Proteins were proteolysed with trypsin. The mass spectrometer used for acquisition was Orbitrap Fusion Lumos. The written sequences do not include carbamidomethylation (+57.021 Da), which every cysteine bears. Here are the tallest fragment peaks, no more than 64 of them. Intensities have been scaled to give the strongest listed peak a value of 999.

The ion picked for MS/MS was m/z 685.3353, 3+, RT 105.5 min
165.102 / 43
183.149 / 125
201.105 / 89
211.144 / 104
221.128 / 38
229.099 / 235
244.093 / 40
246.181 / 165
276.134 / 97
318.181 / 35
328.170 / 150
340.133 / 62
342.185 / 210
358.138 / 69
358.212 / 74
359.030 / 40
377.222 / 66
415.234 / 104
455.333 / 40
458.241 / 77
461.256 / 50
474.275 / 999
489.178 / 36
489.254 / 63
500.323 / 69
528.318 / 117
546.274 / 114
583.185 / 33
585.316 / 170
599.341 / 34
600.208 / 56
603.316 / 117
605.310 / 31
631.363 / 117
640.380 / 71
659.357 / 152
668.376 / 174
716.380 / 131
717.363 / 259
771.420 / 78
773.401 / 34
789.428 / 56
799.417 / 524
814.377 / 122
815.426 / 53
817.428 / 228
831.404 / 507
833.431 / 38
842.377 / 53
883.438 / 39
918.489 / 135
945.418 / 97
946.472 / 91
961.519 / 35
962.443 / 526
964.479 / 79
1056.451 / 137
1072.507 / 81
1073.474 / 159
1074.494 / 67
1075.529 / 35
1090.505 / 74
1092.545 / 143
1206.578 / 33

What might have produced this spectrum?
MPIFGLGTFQMNNEPMVK - very strong, 98%

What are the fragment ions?
246.18 [y2] | 377.22 [y3] | 474.28 [y4] | 603.32 [y5] | 717.36 [y6] | 831.40 [y7] | 962.44 [y8] | 1090.51 [y9] | 229.10 [b2] | 342.19 [b3] | 489.25 [b4] | 546.27 [b5] | 659.36 [b6] | 716.38 [b7] | 817.43 [b8] | 1092.55 [b10] | 814.38 [y7-17] | 945.42 [y8-17] | 1073.47 [y9-17] | 799.42 [b8-18] | 1075.53 [b10-17] | 1206.58 [b11-17] | 201.11 [a2] | 461.26 [a4] | 631.36 [a6] | 789.43 [a8] | 183.15 [internal PI-28] | 211.14 [internal PI] | 244.09 [internal NE] | 276.13 [internal FQ] | 318.18 [internal IFG] | 328.17 [internal PMV] | 358.14 [internal NNE] | 358.21 [internal PIF] | 415.23 [internal PIFG] | 489.18 [internal MNNE] | 528.32 [internal PIFGL]